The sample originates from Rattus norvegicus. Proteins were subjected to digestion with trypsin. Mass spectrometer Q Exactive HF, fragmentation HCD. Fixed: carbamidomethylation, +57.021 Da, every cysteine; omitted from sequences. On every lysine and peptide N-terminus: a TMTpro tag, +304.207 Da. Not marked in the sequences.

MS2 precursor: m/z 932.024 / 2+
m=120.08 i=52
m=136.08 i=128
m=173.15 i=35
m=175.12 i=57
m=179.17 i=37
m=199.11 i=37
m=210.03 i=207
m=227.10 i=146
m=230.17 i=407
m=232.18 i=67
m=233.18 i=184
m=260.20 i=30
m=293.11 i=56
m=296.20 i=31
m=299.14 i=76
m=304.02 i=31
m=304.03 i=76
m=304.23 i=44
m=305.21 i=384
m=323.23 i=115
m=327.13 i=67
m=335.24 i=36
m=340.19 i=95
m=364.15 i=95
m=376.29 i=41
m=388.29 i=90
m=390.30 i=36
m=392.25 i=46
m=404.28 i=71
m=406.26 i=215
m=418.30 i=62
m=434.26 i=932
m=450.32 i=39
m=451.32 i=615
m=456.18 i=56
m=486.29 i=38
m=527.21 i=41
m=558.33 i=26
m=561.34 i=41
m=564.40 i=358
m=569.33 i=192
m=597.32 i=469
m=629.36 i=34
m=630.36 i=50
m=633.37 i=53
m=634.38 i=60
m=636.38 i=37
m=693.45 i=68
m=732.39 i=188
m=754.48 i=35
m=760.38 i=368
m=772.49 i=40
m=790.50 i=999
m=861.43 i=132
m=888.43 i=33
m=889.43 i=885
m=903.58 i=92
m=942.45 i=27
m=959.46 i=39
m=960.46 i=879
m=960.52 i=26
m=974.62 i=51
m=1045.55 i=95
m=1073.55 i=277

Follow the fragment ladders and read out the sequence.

Precursor (2+) at m/z 932.024: neutral mass 1862.033 Da.

y series read C-terminus first; origin at water plus a proton (19.018):
y1 451.32: +432.30 = K(+304.21)
y2 564.40: +113.08 = L/I
y3 693.45: +129.05 = E
y4 790.50: +97.05 = P
y5 903.58: +113.08 = L/I
y6 974.62: +71.04 = A
Step from the final y ion to the whole peptide (MH+): 888.42 = a gap, not read here

Reading from the N-terminal end, the b series starts at a proton (1.007):
b1 434.26: +433.25 = E with the terminal +304.21
b2 597.32: +163.06 = Y
b3 760.38: +163.06 = Y
b4 889.43: +129.05 = E
b5 960.46: +71.03 = A
b6 1073.55: +113.09 = L/I

This spectrum was matched to EYYEALPELK, which has a computed mass of 1862.032 Da. The mass differences alone cannot distinguish L from I.

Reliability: 99%
Ion assignments:
136.08,Imm-Y
199.11,int PE-CO
227.10,int PE
293.11,int YE
299.14,int YY-CO
305.21,cleaved tag
327.13,int YY
340.19,int LPE
364.15,int YEA
406.26,a_1
434.26,b_1
451.32,y_1
456.18,int YYE
527.21,int YYEA
564.40,y_2
569.33,a_2
597.32,b_2
693.45,y_3
732.39,a_3
760.38,b_3
772.49,y_4-H2O
790.50,y_4
861.43,a_4
889.43,b_4
903.58,y_5
942.45,b_5-H2O
960.46,b_5
974.62,y_6
1045.55,a_6
1073.55,b_6